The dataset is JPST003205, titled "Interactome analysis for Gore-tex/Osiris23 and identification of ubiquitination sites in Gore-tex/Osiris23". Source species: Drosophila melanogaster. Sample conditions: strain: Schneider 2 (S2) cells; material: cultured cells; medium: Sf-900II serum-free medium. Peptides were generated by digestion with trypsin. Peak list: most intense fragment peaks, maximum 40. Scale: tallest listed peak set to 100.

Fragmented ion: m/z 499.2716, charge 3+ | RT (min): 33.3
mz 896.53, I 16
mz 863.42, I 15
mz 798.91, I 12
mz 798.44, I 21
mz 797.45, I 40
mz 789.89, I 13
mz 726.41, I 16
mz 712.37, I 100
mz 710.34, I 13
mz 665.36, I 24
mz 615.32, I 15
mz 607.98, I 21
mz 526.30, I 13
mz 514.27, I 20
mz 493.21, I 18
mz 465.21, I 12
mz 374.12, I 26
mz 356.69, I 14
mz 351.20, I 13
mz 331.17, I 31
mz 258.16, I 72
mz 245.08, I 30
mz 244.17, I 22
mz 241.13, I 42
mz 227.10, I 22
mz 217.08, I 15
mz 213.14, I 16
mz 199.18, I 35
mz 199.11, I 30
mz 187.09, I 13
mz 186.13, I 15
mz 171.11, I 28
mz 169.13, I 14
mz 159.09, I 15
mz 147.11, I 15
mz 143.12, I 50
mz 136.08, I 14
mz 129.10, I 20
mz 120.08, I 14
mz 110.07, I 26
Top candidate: ILDEEVASLHLEK [0.90]
Modified residues: none
Formula: C66H110N16O23
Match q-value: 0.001
Neutral mass: 1494.793 Da
Order not fixed by the main ion series: I1-E5, S8-L9, H10-E12
Fragment matches:
ion	m/z
y7	797.45
a2	199.18
imm. H	110.07
y1-H2O	129.10
y8	896.53
y6	726.41
y1	147.11
y4	526.30